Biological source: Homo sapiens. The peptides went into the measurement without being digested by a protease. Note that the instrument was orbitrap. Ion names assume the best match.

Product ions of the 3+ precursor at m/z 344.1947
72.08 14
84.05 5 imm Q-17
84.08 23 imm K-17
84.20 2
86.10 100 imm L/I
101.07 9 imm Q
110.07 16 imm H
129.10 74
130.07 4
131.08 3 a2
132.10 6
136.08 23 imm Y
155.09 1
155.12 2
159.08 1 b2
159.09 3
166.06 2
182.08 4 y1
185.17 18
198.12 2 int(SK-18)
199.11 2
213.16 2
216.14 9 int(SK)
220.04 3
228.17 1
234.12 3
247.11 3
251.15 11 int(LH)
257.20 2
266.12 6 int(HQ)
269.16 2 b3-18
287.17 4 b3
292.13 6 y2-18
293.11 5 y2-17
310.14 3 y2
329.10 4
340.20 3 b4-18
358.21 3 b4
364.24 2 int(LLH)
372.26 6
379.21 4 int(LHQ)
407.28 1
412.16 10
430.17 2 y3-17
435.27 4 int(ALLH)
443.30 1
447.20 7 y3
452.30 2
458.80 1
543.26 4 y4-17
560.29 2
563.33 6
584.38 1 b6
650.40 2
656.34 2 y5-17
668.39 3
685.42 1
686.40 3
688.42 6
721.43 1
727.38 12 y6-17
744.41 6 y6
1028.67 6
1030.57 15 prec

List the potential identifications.
ASKALLHQY
Confidence in the match: very high, 99%
Runners-up: none found

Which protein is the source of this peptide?
Cyclin-dependent kinase 20 (CDK20, Q8IZL9), residues 279 to 287.

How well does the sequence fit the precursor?
The expected m/z is 344.1942, making the error +1.5 ppm.

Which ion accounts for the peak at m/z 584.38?
mz=584.38; ion=b6; description=the first 6 residues (ASKALL), charge 1+

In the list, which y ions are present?
y1, y2, y3 and y6.